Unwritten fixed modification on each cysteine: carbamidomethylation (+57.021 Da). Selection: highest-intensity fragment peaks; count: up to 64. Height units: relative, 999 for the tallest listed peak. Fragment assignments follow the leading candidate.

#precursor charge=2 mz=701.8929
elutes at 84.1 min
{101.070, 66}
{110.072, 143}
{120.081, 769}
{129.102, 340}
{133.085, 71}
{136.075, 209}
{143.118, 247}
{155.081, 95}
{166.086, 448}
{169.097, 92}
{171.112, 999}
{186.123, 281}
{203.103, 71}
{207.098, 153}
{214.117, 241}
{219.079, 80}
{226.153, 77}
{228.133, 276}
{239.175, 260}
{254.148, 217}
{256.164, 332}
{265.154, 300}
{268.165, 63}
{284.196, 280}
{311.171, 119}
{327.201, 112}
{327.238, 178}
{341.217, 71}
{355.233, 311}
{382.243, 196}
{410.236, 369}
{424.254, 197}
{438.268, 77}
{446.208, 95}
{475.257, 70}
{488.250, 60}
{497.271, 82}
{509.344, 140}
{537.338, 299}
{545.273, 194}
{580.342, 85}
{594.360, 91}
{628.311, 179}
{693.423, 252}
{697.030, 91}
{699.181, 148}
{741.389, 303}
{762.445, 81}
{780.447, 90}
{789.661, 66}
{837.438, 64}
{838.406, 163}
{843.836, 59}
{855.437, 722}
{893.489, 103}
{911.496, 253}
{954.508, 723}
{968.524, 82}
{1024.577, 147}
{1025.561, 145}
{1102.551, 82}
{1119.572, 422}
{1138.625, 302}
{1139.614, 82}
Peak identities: y1 +F 166.086, y2 +V 265.154, b2 +VA 171.112, b3 +L 284.196, b5 +PG 438.268, b6 +V 537.338, b7 +G 594.360, b8 +V 693.423, b10 +SM 911.496, b11 +L 1024.577, b12 +N 1138.625, y4-NH3 475.257, y11-NH3 1102.551, b9-H2O 762.445, b10-H2O 893.489, a2 143.118, a6 509.344, internal-GVG 214.117, internal-PGV 254.148, internal-VGV 256.164, internal-LPG 268.165, internal-PGVG 311.171, internal-LNV 327.201, internal-PGVGV 410.236, internal-SMLN 446.208, internal-PGVGVS 497.271, immonium F 120.081
Proposed peptides: {"VALPGVGVSMLNVF": "near certain, 99%"}
Modified residues: none; Theoretical neutral mass: 1401.7690 Da; Matched intensity: 49%; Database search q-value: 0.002; From protein: Cytochrome c oxidase subunit 6A1, mitochondrial (Cox6a1, P43024); Protein's organism: Mus musculus; Measured neutral mass: 1401.771 Da; Residues the ladder does not order: V1-A2, P4-G5, S9-M10

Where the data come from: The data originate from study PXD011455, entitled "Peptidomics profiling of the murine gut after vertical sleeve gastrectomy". The biological material was derived from Mus musculus. The study asks whether raised plasma GLP-1 and PYY after bariatric surgery come from changes in gut hormone production. Peptides were profiled in stomach, intestinal regions and pancreas of mice after vertical sleeve gastrectomy or sham surgery. Sample conditions: extract: 80% acetonitrile supernatant, HLB solid phase extraction, reduced and alkylated peptides. Prep note: protease digestion skipped. The instrument used was Q Exactive.